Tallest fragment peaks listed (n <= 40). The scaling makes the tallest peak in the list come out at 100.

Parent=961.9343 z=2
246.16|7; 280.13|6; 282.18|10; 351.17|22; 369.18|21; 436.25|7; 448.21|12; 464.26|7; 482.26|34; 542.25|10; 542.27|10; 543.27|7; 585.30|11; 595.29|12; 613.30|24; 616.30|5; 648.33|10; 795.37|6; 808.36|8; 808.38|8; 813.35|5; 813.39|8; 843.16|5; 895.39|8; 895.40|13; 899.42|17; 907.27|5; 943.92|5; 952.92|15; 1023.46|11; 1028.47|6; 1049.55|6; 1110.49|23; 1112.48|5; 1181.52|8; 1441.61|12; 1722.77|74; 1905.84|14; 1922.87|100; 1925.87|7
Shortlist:
- EAPAIMQ(+0.98)ASGASC(+57.02)TVSDAR [0.98]
PTMs: deamidation on Q7 and carbamidomethylation on C13
Mass error: +1.6 ppm
Share of listed intensity explained: 76%
Cleavages seen: 12 of 18
Source protein: Uncharacterized protein (CCNA_00398, A0A0H3C6R0)
Neutral mass: 1921.854 Da
Order not fixed by the main ion series: E1-A2, P3-A4, G10-A11, T14-V15, S16-D17, A18-R19
Assignments:
246.16|7 y2; 280.13|6 b3-18; 282.18|10 internal-PAI; 351.17|22 b4-18; 369.18|21 b4; 436.25|7 ?; 448.21|12 y4; 464.26|7 b5-18; 482.26|34 b5; 542.25|10 ?; 542.27|10 ?; 543.27|7 ?; 585.30|11 ?; 595.29|12 b6-18; 613.30|24 b6; 616.30|5 ?; 648.33|10 y6; 795.37|6 b8-18; 808.36|8 y7; 808.38|8 ?; 813.35|5 ?; 813.39|8 b8; 843.16|5 ?; 895.39|8 y8; 895.40|13 ?; 899.42|17 ?; 907.27|5 ?; 943.92|5 ?; 952.92|15 precursor-18(2+); 1023.46|11 y10; 1028.47|6 b11; 1049.55|6 ?; 1110.49|23 y11; 1112.48|5 ?; 1181.52|8 y12; 1441.61|12 y14; 1722.77|74 y17; 1905.84|14 ?; 1922.87|100 precursor; 1925.87|7 ?

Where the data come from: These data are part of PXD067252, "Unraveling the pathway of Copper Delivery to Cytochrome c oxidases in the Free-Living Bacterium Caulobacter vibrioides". This one is from Caulobacter vibrioides NA1000. Sample conditions: strain: NA1000; material: whole cells. Protease for the digest: trypsin. Mass spectrometer used: timsTOF Pro.